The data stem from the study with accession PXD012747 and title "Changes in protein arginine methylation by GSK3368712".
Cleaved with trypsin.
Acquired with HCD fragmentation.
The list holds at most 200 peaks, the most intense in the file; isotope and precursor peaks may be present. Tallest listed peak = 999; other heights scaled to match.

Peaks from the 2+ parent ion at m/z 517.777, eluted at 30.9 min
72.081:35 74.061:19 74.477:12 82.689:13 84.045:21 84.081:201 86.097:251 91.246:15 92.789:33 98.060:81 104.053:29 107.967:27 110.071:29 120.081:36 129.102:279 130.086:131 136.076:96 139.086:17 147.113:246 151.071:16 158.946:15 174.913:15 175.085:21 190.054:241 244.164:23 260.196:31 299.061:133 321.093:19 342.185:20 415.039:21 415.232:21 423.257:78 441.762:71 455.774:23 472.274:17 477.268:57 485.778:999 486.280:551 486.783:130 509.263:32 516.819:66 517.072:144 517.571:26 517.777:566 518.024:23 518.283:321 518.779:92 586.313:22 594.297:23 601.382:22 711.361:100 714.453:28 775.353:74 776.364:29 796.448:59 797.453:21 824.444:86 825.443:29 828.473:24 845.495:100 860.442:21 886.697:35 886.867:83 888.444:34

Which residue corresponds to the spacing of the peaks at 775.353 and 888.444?
Gap of 113.091 observed, consistent with residue mass 113.084 for leucine or isoleucine (L/I).

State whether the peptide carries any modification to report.
Yes, list acetylation on the N-terminus, oxidation on M1 and methylation on R4.

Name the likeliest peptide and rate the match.
(ac)-M(ox)MLR(me)GNLK
Posterior probability: 99%

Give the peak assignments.
84.081 -> immonium K-NH3, 86.097 -> immonium L/I, 104.053 -> immonium M, 129.102 -> y1-H2O, 130.086 -> y1-NH3, 147.113 -> y1, 190.054 -> b1, 260.196 -> y2, 321.093 -> b2, 342.185 -> int(R(me)GN), 423.257 -> y7++, 485.778 -> precursor-CH4SO++, 486.280 -> precursor-CH4SO++ isotope, 486.783 -> precursor-CH4SO++ 2nd isotope, 509.263 -> precursor-NH3++, 517.777 -> precursor++, 518.283 -> precursor++ isotope, 601.382 -> y5, 711.361 -> b6-CH4SO, 714.453 -> y6, 775.353 -> b6, 824.444 -> b7-CH4SO, 825.443 -> b7-CH4SO isotope, 828.473 -> y7-NH3, 845.495 -> y7, 860.442 -> a7, 888.444 -> b7

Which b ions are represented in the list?
b1, b2, b6 and b7.

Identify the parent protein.
Paraspeckle component 1 (PSPC1, Q8WXF1), residues 1 to 8.

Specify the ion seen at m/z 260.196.
mz=260.196; ion=y2; description=the last 2 residues (LK), charge 1+